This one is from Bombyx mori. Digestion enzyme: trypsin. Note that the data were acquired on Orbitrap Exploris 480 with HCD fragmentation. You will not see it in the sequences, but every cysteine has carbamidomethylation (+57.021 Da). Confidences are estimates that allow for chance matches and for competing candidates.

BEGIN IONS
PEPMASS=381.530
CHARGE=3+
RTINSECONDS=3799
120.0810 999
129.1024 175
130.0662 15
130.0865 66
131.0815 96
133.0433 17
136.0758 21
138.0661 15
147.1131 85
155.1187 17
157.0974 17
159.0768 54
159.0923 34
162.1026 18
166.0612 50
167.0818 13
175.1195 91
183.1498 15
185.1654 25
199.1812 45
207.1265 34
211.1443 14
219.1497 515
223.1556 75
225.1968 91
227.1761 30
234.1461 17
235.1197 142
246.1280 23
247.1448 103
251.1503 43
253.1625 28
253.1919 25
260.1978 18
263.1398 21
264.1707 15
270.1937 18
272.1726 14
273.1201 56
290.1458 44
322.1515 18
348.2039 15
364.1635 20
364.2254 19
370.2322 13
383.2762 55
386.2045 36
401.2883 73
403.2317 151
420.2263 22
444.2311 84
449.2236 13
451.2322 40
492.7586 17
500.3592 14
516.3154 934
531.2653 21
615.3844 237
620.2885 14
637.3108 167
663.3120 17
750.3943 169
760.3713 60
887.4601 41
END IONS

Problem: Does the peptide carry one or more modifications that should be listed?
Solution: Nope.

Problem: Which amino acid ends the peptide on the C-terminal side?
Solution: Arginine (R)

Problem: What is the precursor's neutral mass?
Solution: 1141.568 Da, found by subtracting 1.00728 from the m/z and multiplying the difference by 3.

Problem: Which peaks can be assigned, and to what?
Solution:
m/z 175.1195: y1
m/z 451.2322: y3
m/z 637.3108: y4
m/z 750.3943: y5
m/z 887.4601: y6
m/z 444.2311: y6 2+
m/z 492.7586: y7 2+
m/z 159.0768: b2
m/z 620.2885: y4-NH3
m/z 131.0815: a2
m/z 322.1515: SPH internal
m/z 348.2039: PHI internal
m/z 120.0810: imm(F)
m/z 159.0923: imm(W)

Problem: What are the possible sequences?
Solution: ASPHIWFER - high

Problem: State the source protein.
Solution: Phospholipid/glycerol acyltransferase domain-containing protein (A0A8R2C5P9), residues 393 to 401 (not unique: other genes encoding it, 3).